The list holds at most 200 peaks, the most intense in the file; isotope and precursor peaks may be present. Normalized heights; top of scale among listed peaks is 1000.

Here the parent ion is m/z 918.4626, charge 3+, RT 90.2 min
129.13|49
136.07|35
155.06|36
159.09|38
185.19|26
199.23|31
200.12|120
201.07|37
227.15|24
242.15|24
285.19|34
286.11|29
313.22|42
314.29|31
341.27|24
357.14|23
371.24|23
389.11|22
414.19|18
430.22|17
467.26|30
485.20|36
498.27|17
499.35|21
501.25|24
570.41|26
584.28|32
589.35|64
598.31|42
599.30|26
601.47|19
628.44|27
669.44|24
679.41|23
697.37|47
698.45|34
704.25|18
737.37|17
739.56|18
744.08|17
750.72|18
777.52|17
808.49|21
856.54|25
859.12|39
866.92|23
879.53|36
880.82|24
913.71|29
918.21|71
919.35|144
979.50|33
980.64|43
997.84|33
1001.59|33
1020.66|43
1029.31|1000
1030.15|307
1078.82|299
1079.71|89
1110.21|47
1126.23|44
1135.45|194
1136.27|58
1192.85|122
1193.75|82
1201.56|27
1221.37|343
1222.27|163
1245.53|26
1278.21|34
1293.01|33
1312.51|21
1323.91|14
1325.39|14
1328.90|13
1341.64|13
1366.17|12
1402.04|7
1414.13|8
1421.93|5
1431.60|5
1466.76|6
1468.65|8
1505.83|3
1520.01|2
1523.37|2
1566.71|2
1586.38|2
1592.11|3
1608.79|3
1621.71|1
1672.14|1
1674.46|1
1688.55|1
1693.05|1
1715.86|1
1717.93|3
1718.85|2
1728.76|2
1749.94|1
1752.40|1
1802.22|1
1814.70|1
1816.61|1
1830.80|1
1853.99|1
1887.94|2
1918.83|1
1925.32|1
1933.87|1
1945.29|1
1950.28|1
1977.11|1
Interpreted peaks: [(589.35, "y(5)"), (1001.59, "y(9)"), (501.25, "y(9)²⁺"), (1201.56, "y(11)"), (859.12, "y(16)²⁺"), (980.64, "y(18)²⁺"), (1029.31, "y(19)²⁺"), (1078.82, "y(20)²⁺"), (1135.45, "y(21)²⁺"), (1192.85, "y(22)²⁺"), (1221.37, "y(23)²⁺"), (129.13, "b(2)"), (200.12, "b(3)"), (313.22, "b(4)"), (485.20, "b(6)"), (598.31, "b(7)"), (697.37, "b(8)"), (1126.23, "y(21)-H2O²⁺"), (467.26, "b(6)-H2O"), (679.41, "b(8)-H2O"), (285.19, "a(4)"), (669.44, "a(8)")]
Match: GAALGDLVPSRPPSFSPCPAEDLFPGR
Estimated confidence: 99%
Runners-up: none in contention
Elemental formula: C123H189N33O37S
Precursor error: +0.6 ppm
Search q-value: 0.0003
Neutral mass: 2752.366 Da

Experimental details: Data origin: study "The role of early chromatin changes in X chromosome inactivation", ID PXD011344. The sample originates from Mus musculus. The sample: strain: TX1072 female embryonic stem cell line or derived clone; material: embryonic stem cell nuclear extract; extract: anti-FLAG immunoprecipitation, on-bead digest. The peptides result from digestion with trypsin. MS/MS on Orbitrap Fusion, fragmentation by HCD. Fragment masses are of low resolution, good to about 0.5 m/z.